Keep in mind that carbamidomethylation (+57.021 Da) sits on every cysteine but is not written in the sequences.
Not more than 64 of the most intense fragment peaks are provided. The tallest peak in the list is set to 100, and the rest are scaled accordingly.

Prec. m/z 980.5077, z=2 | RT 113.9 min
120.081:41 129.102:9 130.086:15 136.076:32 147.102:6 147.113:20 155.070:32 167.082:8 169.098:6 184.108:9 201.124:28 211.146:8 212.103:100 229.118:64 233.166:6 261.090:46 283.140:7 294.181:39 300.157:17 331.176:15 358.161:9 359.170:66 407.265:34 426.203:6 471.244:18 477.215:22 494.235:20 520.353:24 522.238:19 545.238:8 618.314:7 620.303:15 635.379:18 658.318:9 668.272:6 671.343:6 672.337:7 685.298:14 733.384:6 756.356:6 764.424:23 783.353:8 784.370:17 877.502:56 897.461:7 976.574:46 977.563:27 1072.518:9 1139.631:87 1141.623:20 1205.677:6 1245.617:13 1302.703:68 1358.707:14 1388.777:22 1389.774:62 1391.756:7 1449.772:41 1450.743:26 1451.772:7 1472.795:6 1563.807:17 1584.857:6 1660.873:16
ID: LDAPNFYYVLEDILFK (99%)
PTMs: none
Formula: C96H138N18O26
Theoretical neutral mass: 1959.0030 Da
Mass error: -1.1 ppm
Explained intensity: 68%
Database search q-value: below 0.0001
Precursor neutral mass: 1959.001 Da
Matched peaks: 120.081 = Imm-F, 129.102 = y1-H2O, 130.086 = y1-NH3, 136.076 = Imm-Y, 147.113 = y1, 169.098 = internal AP, 184.108 = internal PN-CO, 201.124 = a2, 212.103 = internal PN, 229.118 = b2, 283.140 = internal APN, 294.181 = y2, 300.157 = b3, 358.161 = internal LED, 359.170 = internal PNF, 407.265 = y3, 426.203 = internal YYV, 471.244 = internal LEDI, 520.353 = y4, 522.238 = internal PNFY, 635.379 = y5, 658.318 = b6, 685.298 = internal PNFYY, 764.424 = y6, 784.370 = internal PNFYYV, 877.502 = y7, 976.574 = y8, 1139.631 = y9, 1302.703 = y10, 1449.772 = y11, 1563.807 = y12, 1660.873 = y13

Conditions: organism=Solanum lycopersicum. Conditions of this sample: strain: Micro-Tom; material: stamens from 10 mm floral buds. Digestion protease: trypsin. Which instrument? Q Exactive.